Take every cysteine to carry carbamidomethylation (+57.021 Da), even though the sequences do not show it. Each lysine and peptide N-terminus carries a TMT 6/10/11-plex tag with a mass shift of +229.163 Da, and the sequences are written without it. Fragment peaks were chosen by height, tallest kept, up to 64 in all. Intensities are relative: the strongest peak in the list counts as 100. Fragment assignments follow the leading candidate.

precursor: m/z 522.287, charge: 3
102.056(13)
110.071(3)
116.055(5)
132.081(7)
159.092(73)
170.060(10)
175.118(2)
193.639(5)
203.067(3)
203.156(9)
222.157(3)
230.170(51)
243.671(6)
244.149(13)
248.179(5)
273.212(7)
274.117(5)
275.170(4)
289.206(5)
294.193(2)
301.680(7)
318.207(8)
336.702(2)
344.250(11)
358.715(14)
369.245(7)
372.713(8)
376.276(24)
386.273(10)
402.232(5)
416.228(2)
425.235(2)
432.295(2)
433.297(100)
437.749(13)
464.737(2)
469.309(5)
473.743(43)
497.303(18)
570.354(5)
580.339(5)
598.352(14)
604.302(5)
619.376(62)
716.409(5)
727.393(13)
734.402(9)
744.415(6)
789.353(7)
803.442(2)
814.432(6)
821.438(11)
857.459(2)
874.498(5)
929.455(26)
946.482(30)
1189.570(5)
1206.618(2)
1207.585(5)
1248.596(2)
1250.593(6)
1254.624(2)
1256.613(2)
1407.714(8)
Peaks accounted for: {"y1 +K": 376.276, "y2 +G": 433.297, "y3 +W": 619.376, "y4 +D": 734.402, "y5 +S": 821.438, "b1 +R": 386.273, "b1++": 193.639, "b4 +QTE": 744.415, "b4++": 372.713, "b5++ +S": 416.228, "b6 +D": 946.482, "b6++": 473.743, "b8 +WG": 1189.570, "y3-NH3++": 301.680, "b2-NH3": 497.303, "b3-NH3": 598.352, "b4-NH3": 727.393, "b5-NH3": 814.432, "b6-NH3": 929.455, "b6-H2O++": 464.737, "SD internal": 203.067, "imm E": 102.056, "imm W": 159.092, "whole tag": 230.170}
Assignment: RQTESDWGK
Estimated confidence: 0.99
Share of listed intensity explained: 71%; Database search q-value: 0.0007; Species: Homo sapiens; Precursor neutral mass: 1563.839 Da; Order taken from the database: Q2-E4

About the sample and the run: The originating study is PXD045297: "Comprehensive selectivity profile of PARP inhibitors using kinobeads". Source organism: Homo sapiens. Kinobeads competition pull-down with PARP inhibitors (olaparib, talazoparib, niraparib) in a lysate mix of human cell lines and placenta, in a 9-point dose-response with TMT quantification. The aim is to find kinase off-targets of each inhibitor. The sample: material: lysate mix of HEK293, K-562, HepG2 cells and placenta; method: kinobeads pull-down, TMT labelled. The digestion used trypsin.